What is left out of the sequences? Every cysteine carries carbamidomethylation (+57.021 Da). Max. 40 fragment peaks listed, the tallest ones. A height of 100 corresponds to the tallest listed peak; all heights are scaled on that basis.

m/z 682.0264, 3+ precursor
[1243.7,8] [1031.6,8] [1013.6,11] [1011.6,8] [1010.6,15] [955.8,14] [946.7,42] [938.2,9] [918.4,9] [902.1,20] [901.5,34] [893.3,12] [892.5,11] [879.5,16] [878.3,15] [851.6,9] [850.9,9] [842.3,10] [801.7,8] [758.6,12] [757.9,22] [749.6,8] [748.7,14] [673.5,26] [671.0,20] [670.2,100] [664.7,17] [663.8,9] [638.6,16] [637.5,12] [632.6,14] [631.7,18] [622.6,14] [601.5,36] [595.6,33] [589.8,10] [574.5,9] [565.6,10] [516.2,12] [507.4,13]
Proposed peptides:
- IETWHK[+6.0201]PDLGTQENVHK[+6.0201] 0.99
Calculated monoisotopic mass: 2043.0576 Da; Intensity explained: 38%; Bonds covered: 8 of 16; Protein match: Phosphatidylinositol transfer protein alpha isoform (Pitpna, P53810); Order not fixed by the main ion series: I1-E2, H5-K6, P7-D8, G10-V15
Fragment assignments:
[1243.7,8](y11) [1031.6,8](y9) [1013.6,11](b8) [1011.6,8](unknown) [1010.6,15](unknown) [955.8,14](unknown) [946.7,42](b16++) [938.2,9](unknown) [918.4,9](y8) [902.1,20](unknown) [901.5,34](y15++) [893.3,12](unknown) [892.5,11](unknown) [879.5,16](unknown) [878.3,15](b15++) [851.6,9](unknown) [850.9,9](y14++) [842.3,10](unknown) [801.7,8](unknown) [758.6,12](unknown) [757.9,22](y13++) [749.6,8](unknown) [748.7,14](unknown) [673.5,26](unknown) [671.0,20](unknown) [670.2,100](unknown) [664.7,17](unknown) [663.8,9](unknown) [638.6,16](unknown) [637.5,12](unknown) [632.6,14](unknown) [631.7,18](unknown) [622.6,14](y11++) [601.5,36](y15+++) [595.6,33](y15-H2O+++) [589.8,10](unknown) [574.5,9](unknown) [565.6,10](unknown) [516.2,12](y9++) [507.4,13](b8++ or y9-H2O++)

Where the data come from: Source species: Mus musculus. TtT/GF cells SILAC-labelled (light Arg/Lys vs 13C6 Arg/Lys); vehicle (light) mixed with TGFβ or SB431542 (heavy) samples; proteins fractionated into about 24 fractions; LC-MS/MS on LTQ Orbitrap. Proteins were digested with trypsin. Measured on LTQ Orbitrap. Fragment masses are of low resolution, good to about 0.5 m/z.